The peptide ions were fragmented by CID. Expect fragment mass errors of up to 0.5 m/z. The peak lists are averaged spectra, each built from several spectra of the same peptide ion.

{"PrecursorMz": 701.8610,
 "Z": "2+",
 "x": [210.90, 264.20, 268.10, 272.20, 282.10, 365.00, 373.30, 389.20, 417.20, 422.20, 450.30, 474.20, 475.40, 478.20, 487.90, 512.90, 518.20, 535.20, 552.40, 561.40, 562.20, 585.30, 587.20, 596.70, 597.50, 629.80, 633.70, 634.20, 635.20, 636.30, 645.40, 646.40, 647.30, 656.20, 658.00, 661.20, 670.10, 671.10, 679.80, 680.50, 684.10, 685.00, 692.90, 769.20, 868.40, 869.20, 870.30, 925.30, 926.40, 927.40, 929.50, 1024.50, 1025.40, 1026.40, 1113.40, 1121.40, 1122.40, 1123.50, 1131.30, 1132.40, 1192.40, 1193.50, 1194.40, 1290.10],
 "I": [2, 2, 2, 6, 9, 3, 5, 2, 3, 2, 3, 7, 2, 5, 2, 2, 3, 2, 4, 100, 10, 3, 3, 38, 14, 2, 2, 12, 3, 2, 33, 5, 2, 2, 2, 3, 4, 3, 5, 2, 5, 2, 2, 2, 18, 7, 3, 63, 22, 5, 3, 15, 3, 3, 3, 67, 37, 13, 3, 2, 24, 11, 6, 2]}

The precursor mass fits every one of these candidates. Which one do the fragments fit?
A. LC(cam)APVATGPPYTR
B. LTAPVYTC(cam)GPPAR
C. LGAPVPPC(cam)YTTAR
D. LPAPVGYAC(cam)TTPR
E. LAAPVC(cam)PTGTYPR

D
The matched b and y ions number 3 for A, 2 for B, 4 for C, 21 for D and 4 for E.

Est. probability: 0.99
Identified fragments: 210.90 is b2+; 264.20 is b3-H2O+; 272.20 is y2+; 282.10 is b3+; 373.30 is y3+; 450.30 is a5+; 474.20 is y4+; 475.40 is y4+ iso1; 478.20 is b5+; 512.90 is y9++; 535.20 is b6+; 561.40 is y10++; 596.70 is y11++; 634.20 is y5+; 635.20 is y5+ iso1; 645.40 is y12++; 680.50 is b7-H2O+; 868.40 is y7+; 925.30 is y8+; 926.40 is y8+ iso1; 929.50 is b9+; 1024.50 is y9+; 1025.40 is y9+ iso1; 1113.40 is b11-H2O+; 1121.40 is y10+; 1122.40 is y10+ iso1; 1131.30 is b11+; 1132.40 is b11+ iso1; 1192.40 is y11+; 1193.50 is y11+ iso1